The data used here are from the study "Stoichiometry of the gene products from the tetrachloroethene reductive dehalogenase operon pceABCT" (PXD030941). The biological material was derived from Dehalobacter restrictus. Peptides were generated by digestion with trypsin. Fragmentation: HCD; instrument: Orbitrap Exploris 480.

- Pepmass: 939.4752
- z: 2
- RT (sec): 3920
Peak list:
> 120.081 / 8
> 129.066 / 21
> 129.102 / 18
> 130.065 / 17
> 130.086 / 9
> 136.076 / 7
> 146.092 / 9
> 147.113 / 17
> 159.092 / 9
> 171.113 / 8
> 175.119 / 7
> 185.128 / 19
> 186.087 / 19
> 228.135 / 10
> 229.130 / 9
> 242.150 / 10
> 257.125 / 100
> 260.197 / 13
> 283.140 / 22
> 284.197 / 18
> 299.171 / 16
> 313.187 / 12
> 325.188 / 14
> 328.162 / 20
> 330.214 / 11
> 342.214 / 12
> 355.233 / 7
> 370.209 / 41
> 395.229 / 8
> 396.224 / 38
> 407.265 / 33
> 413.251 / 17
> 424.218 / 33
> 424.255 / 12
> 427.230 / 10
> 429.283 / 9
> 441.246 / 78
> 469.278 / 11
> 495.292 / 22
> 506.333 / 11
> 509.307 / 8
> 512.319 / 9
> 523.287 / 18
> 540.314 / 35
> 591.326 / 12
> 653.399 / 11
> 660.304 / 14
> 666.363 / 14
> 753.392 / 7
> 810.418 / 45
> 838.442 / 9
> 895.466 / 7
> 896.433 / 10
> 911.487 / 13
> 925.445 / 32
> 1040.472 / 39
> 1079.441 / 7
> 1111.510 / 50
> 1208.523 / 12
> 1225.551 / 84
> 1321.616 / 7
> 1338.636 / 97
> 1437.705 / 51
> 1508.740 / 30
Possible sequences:
  AGQLAVLNADDGSC[Carbamidomethyl]VFLK: 0.99
Modifications: carbamidomethylation on C14
Elemental formula: C81H132N22O27S
Bonds covered: 16 of 17
From protein: UDP-N-acetylmuramoyl-L-alanyl-D-glutamate--2,6-diaminopimelate ligase (murE, A0A857DM54)
Observed mass: 1876.936 Da
Explained peaks:
b3+	257.125
y12+	1338.636
y11+	1225.551
b5+	441.246
y13+	1437.705
y10+	1111.510
y7+	810.418
b4+	370.209
y9+	1040.472
b6+	540.314
b5-NH3+	424.218
y3+	407.265
y8+	925.445
y14+	1508.740
b2+	129.066
internal LA	185.128
internal GQ	186.087
internal LAV	284.197
y1-H2O+	129.102
b6-NH3+	523.287
y1+	147.113
a5+	413.251
internal GQL	299.171
y5+	666.363
y2+	260.197
a4+	342.214
y11-NH3+	1208.523
internal QLA	313.187
y4+	506.333
b7+	653.399
internal LN	228.135
internal QL	242.150
a6+	512.319
y1-NH3+	130.086
a3+	229.130
imm(F)	120.081
internal AV	171.113
y6+	753.392
y12-NH3+	1321.616